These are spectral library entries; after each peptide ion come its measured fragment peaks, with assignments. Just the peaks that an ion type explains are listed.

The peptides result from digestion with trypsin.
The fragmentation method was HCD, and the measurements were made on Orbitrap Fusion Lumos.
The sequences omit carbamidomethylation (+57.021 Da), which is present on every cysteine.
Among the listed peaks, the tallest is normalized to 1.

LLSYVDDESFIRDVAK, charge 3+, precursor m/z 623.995
peak 120.081 0.04 (imm. F)
peak 129.102 0.05 (y(1)-H2O+)
peak 130.086 0.03 (y(1)-NH3+)
peak 136.075 0.05 (imm. Y)
peak 147.112 0.08 (y(1)+)
peak 199.181 0.47 (a(2)+)
peak 201.123 0.04 (y(2)-NH3+)
peak 218.149 0.07 (y(2)+)
peak 223.109 0.10 (int(SY-CO))
peak 227.176 0.21 (b(2)+)
peak 251.104 0.10 (int(SY))
peak 314.209 0.03 (b(3)+)
peak 317.219 0.04 (y(3)+)
peak 588.346 0.03 (y(5)+)
peak 590.300 0.04 (y(10)++)
peak 617.984 0.03 (precursor-H2O+++)
peak 647.815 0.12 (y(11)++)
peak 697.353 0.23 (y(12)++)
peak 778.881 0.17 (y(13)++)
peak 813.402 0.04 (y(14)-H2O++)
peak 813.890 0.04 (y(14)-NH3++)
peak 822.403 0.88 (y(14)++)
peak 822.903 1.00 (y(14)++ 13C)
peak 870.445 0.03 (y(15)-NH3++)
peak 878.943 0.13 (y(15)++)
peak 879.453 0.20 (y(15)++ 13C)
peak 935.531 0.06 (y(8)+)
peak 1179.595 0.04 (y(10)+)
peak 1294.631 0.11 (y(11)+)
peak 1393.706 0.04 (y(12)+)
Confidence: 0.99